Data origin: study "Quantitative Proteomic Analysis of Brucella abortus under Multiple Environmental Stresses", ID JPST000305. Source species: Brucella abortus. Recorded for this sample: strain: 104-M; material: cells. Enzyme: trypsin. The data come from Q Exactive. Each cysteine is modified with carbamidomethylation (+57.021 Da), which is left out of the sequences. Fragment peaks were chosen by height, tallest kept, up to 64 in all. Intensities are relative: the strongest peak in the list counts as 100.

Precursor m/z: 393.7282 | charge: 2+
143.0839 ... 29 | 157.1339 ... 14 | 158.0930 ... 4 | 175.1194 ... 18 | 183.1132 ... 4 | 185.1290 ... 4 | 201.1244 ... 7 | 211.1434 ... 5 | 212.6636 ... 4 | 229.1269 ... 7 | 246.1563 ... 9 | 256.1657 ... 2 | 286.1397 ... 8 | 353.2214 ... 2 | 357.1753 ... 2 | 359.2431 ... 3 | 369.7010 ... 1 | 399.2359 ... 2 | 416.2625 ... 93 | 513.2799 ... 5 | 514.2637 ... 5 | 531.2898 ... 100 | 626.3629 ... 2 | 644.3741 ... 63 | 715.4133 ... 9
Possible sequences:
* AALDGIAR (prob. 0.99)
Theoretical neutral mass: 785.4396 Da
Intensity explained: 94%
Cleavages seen: 7 of 7
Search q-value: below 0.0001
From protein: Small ribosomal subunit protein uS2 (rpsB, Q57CX7)
Observed mass: 785.442 Da
Order not shown by the fragments: none
Interpreted peaks: 143.0839 -> b2; 157.1339 -> internal AL-CO; 158.0930 -> y1-NH3; 175.1194 -> y1; 185.1290 -> internal AL; 229.1269 -> y2-NH3; 246.1563 -> y2; 256.1657 -> b3; 286.1397 -> internal LDG; 357.1753 -> internal ALDG; 359.2431 -> y3; 399.2359 -> y4-NH3; 416.2625 -> y4; 513.2799 -> y5-H2O; 514.2637 -> y5-NH3; 531.2898 -> y5; 626.3629 -> y6-H2O; 644.3741 -> y6; 715.4133 -> y7